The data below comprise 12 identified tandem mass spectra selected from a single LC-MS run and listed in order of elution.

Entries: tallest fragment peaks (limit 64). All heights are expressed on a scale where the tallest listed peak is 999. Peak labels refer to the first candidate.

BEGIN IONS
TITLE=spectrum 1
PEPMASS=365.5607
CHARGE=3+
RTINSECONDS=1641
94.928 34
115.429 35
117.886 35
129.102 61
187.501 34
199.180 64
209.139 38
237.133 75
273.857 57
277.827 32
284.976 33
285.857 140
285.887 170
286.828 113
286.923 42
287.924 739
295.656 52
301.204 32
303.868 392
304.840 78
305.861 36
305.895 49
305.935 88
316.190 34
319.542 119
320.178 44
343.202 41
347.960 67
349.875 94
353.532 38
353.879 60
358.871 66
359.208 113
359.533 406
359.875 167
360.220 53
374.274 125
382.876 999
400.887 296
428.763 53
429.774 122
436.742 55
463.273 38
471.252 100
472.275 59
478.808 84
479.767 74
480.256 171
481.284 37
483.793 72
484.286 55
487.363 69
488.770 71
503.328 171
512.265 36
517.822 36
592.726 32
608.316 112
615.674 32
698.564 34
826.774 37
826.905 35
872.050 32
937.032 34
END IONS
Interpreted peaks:
129.102: y1-H2O
209.139: a2
237.133: b2
295.656: b6-H2O++
301.204: y5++
374.274: y3
429.774: y8++
487.363: y4
608.316: b6
Putative IDs: {"HVVGTNIVKK": 0.90}
Mods: none | Explained intensity: 10% | Taxon: Homo sapiens

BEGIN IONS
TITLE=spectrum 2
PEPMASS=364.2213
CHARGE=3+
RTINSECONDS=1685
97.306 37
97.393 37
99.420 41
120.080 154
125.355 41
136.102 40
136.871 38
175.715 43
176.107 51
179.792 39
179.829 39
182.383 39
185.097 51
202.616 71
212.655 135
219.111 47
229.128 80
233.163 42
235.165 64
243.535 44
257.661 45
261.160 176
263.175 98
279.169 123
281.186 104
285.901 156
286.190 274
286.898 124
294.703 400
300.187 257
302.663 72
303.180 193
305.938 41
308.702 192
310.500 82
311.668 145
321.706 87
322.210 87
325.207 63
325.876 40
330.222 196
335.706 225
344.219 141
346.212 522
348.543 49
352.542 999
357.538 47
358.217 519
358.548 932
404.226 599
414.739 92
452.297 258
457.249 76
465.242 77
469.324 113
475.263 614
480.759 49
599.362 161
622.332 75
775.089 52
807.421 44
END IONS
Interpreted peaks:
120.080: F immonium
202.616: y3++
219.111: int. FA
229.128: y4-H2O++
233.163: int. IF-CO
235.165: b4++
261.160: int. IF
300.187: b5-NH3++
302.663: y5-H2O++
303.180: y2
308.702: b5++
311.668: y5++
335.706: b6-NH3++
344.219: b6++
358.217: parent-H2O+++
358.548: parent-NH3+++
404.226: y3
452.297: b4-NH3
457.249: y4-H2O
469.324: b4
475.263: y4
599.362: b5-NH3
622.332: y5
Putative IDs: {"KRAIFATQR": 0.95}
Mods: none | Explained intensity: 53% | Taxon: Homo sapiens

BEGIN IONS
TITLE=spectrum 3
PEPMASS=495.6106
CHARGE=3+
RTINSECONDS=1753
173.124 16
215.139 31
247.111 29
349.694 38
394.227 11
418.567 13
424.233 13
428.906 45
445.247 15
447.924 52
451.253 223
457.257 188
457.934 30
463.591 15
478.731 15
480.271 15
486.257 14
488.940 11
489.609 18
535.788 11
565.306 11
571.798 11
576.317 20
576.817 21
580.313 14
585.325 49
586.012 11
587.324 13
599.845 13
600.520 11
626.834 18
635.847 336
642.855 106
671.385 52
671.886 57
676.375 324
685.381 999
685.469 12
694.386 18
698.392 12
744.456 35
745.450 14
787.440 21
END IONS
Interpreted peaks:
215.139: y2
349.694: y8++
394.227: b8++
428.906: y14+++
489.609: parent-H2O+++
571.798: b13++
626.834: b14-H2O++
635.847: b14++
642.855: y14++
676.375: b15-H2O++
685.381: b15++
698.392: y8
787.440: b8
Putative IDs: {"SISGKRSAPGGGSKVP": 0.90}
Mods: none | Explained intensity: 66% | Taxon: Homo sapiens

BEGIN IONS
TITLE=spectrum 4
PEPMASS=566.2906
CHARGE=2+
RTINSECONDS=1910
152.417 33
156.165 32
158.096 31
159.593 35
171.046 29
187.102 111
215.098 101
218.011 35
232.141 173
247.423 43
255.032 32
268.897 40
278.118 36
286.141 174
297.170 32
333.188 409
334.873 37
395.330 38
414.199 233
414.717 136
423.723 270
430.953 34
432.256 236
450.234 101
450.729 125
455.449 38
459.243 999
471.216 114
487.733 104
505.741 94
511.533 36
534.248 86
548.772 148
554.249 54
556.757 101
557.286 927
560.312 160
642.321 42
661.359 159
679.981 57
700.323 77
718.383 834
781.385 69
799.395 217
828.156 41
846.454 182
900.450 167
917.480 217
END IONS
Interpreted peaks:
232.141: y2
286.141: b3
333.188: y3
414.199: b4
414.717: y8-H2O++
423.723: y8++
432.256: y4
450.234: y9-H2O++
450.729: y9-NH3++
459.243: y9++
471.216: b5
554.249: b6-H2O
557.286: parent-H2O++
560.312: y5
661.359: y6
700.323: b7
718.383: y7
781.385: b8-H2O
799.395: b8
846.454: y8
900.450: b9
917.480: y9
Putative IDs: {"DVAQGTQVTGR": 0.99}
Mods: none | Explained intensity: 81% | Taxon: Homo sapiens

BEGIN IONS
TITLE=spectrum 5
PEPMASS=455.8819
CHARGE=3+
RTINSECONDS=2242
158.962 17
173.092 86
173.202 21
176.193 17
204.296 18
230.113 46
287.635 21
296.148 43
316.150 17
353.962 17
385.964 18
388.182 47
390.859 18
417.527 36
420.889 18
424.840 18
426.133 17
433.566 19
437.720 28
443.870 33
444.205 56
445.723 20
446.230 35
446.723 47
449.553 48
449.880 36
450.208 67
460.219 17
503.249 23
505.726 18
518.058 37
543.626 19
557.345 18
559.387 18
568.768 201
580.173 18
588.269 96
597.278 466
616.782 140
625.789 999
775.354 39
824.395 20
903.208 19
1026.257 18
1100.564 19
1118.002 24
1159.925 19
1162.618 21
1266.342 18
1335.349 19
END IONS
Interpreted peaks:
173.092: y2
230.113: y3
287.635: b6-NH3++
296.148: b6++
316.150: y6++
388.182: y8++
437.720: b9-NH3++
446.230: b9++
449.880: parent-H2O+++
450.208: parent-NH3+++
503.249: b10++
568.768: b11++
588.269: b12-H2O++
597.278: b12++
616.782: b13-H2O++
625.789: b13++
775.354: y8
Putative IDs: {"KSGNFGGSRNMGGP": 0.99}
Mods: none | Explained intensity: 76% | Taxon: Homo sapiens

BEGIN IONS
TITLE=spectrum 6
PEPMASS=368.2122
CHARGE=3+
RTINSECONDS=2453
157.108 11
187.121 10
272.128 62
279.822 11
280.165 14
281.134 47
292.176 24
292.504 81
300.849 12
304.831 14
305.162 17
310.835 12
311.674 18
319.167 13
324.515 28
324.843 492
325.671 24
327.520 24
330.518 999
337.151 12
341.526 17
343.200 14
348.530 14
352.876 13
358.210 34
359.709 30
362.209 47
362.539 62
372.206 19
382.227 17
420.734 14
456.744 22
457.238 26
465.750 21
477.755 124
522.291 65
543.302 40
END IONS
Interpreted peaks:
157.108: b2++
343.200: y3
362.209: parent-H2O+++
362.539: parent-NH3+++
372.206: b6-NH3++
420.734: b7-NH3++
477.755: b8-NH3++
Putative IDs: {"RRFGSRPNL": 0.90}
Mods: none | Explained intensity: 12% | Taxon: Homo sapiens

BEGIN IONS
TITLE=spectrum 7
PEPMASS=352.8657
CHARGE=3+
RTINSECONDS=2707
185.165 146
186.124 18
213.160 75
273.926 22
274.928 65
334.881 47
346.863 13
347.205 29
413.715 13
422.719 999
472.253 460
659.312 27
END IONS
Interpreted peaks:
185.165: a2
186.124: int. GK
213.160: b2
346.863: parent-H2O+++
413.715: y7-H2O++
422.719: y7++
472.253: y8++
659.312: y5
Putative IDs: {"IVGKYGTRY": 0.90}
Mods: none | Explained intensity: 91% | Taxon: Homo sapiens

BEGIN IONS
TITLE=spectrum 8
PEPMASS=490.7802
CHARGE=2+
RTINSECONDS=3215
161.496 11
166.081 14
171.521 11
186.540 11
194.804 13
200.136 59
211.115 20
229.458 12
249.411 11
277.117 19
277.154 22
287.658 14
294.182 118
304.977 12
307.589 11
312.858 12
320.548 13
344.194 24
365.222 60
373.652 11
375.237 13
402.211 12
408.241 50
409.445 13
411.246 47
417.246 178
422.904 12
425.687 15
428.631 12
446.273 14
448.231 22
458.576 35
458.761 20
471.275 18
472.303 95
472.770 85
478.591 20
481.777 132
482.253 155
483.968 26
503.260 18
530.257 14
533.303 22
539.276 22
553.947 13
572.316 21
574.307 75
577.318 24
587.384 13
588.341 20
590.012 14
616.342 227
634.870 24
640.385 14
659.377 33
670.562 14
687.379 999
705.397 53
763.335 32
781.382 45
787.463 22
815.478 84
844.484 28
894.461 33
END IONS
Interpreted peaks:
277.154: y2-NH3
294.182: y2
344.194: b7++
365.222: y3
402.211: b4
408.241: b8++
481.777: parent-H2O++
503.260: b5
616.342: b6
687.379: b7
815.478: b8
Putative IDs: {"SRASTLAKF": 0.95}
Mods: none | Explained intensity: 53% | Taxon: Homo sapiens

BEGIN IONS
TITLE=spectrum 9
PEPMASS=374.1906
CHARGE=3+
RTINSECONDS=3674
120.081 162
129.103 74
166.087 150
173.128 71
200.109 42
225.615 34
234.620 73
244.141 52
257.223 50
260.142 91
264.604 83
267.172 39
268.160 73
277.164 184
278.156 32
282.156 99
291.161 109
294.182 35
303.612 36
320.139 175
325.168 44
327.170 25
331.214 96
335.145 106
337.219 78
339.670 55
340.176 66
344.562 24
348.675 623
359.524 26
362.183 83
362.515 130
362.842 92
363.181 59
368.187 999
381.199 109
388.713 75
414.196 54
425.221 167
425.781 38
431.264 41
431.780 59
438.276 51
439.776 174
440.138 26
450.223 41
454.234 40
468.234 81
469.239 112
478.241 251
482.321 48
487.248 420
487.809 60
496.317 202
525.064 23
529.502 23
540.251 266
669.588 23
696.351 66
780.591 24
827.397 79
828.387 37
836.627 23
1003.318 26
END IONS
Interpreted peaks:
120.081: F immonium
166.087: y1
225.615: b4-H2O++
234.620: b4++
244.141: b2
260.142: int. MK
282.156: b5-H2O++
291.161: b5++
294.182: y2
327.170: y5++
339.670: b6-H2O++
348.675: b6++
368.187: parent-H2O+++
381.199: b3
414.196: b7++
425.221: y3
450.223: b4-H2O
468.234: b4
469.239: b8-H2O++
478.241: b8++
540.251: y4
696.351: b6
Putative IDs: {"SRHSLDMKF": 0.99}
Mods: none | Explained intensity: 54%

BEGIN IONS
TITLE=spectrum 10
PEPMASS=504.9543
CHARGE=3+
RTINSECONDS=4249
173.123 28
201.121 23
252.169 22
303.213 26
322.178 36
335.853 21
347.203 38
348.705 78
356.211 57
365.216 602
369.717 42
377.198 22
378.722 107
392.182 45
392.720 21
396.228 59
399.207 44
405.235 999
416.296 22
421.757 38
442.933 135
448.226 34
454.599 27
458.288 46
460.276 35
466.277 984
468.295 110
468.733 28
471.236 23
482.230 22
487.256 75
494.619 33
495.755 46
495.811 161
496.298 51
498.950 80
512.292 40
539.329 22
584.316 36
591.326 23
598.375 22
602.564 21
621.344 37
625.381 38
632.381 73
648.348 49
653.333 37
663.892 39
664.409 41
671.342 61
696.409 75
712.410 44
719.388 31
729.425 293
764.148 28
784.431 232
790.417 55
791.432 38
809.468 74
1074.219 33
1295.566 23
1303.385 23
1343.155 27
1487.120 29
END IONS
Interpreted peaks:
252.169: y4++
303.213: y2
356.211: y6-H2O++
365.216: y6++
392.720: b7++
416.296: y3
421.757: y7++
442.933: y11+++
471.236: b4
498.950: parent-H2O+++
584.316: b5
632.381: y5
653.333: b6-H2O
663.892: y11++
671.342: b6
729.425: y6
784.431: b7
Putative IDs: {"GEQRISLPESLKR": 0.99}
Mods: none | Explained intensity: 31% | Taxon: Homo sapiens

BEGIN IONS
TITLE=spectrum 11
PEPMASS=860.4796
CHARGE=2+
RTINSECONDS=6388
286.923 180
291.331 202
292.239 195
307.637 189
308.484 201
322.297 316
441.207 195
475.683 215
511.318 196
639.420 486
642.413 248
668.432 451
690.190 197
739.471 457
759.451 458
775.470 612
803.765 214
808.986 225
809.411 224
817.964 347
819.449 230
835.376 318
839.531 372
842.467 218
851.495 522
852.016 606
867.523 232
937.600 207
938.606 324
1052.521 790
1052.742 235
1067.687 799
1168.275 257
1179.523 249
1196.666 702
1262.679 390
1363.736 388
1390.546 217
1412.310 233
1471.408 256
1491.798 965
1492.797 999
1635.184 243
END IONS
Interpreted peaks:
668.432: y6
739.471: y7
759.451: y14++
835.376: b8-H2O
1052.521: b10
1067.687: y10
1262.679: b12
1363.736: b13
1491.798: b14
1492.797: b14 isotope
Putative IDs: {"SDTSYVSLKAPLTKPL": 0.90}
Mods: none | Explained intensity: 39% | Taxon: Homo sapiens

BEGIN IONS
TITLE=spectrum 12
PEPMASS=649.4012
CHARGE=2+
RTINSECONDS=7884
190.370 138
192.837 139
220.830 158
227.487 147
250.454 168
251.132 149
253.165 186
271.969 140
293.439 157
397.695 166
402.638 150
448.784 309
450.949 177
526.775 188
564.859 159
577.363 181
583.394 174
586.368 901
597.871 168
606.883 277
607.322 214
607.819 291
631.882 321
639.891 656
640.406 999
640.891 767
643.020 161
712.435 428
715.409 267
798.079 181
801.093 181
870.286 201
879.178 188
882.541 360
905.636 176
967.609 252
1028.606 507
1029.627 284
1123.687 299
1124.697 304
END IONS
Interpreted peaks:
253.165: b2-NH3
583.394: b5
586.368: y5
640.891: parent-NH3++
712.435: b6
715.409: y6
882.541: b8
1028.606: y9
1123.687: b10
1124.697: b10 isotope
Putative IDs: {"LRSLLEGLLQR": 0.99}
Mods: none | Explained intensity: 37% | Taxon: Homo sapiens

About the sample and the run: This sample is of Homo sapiens origin. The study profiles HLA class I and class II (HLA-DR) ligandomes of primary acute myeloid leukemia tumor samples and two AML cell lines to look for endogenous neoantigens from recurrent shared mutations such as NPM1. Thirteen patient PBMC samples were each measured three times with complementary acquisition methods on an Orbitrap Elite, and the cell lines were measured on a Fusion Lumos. Conditions of this sample: material: peripheral blood mononuclear cells; clinical group: acute myeloid leukemia; extract: HLA-bound peptides (immunoprecipitation). Measurement was carried out with no protease digestion. Note that fragmentation was by CID.